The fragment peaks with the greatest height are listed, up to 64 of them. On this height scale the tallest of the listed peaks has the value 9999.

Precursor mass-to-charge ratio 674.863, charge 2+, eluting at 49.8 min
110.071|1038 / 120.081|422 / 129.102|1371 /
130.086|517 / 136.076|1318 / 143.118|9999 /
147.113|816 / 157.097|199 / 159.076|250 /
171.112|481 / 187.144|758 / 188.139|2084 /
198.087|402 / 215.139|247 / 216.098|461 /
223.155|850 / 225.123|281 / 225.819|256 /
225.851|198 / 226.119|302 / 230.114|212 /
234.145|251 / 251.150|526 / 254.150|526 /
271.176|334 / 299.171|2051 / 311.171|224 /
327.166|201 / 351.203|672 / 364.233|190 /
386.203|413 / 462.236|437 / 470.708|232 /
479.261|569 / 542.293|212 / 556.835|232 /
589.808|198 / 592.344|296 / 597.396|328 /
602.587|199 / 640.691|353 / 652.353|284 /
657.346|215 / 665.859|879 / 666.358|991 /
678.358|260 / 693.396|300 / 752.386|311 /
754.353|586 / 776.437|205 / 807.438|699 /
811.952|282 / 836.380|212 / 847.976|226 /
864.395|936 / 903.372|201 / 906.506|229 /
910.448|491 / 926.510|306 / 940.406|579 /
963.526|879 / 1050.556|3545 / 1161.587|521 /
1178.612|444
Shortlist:
- [Carbamidomethyl]-LQSGVNTLQGFK (confidence 90%)
Backbone bonds with an ion: 10 of 11
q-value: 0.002
Taxon: Homo sapiens
Precursor neutral mass: 1347.711 Da
Residues the ladder does not order: G10-F11
Assigned peaks: imm. F (120.081) | y1-H2O (129.102) | y1-NH3 (130.086) | a1 (143.118) | y1 (147.113) | internal-GV (157.097) | b1 (171.112) | internal-TL-CO (187.144) | internal-QS-H2O (198.087) | internal-TL (215.139) | internal-QS (216.098) | a2 (271.176) | b2 (299.171) | y3 (351.203) | b3 (386.203) | y4-NH3 (462.236) | y4 (479.261) | b5 (542.293) | y11 2+ (589.808) | y5 (592.344) | precursor-H2O 2+ (665.859) | precursor-H2O 2+ isotope (666.358) | y6 (693.396) | y7 (807.438) | y8 (906.506) | y9 (963.526) | y10 (1050.556) | y11-NH3 (1161.587) | y11 (1178.612)

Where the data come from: Biological source: Homo sapiens. Peptides were produced with trypsin as the protease. Note that the data were acquired on Q Exactive with HCD fragmentation.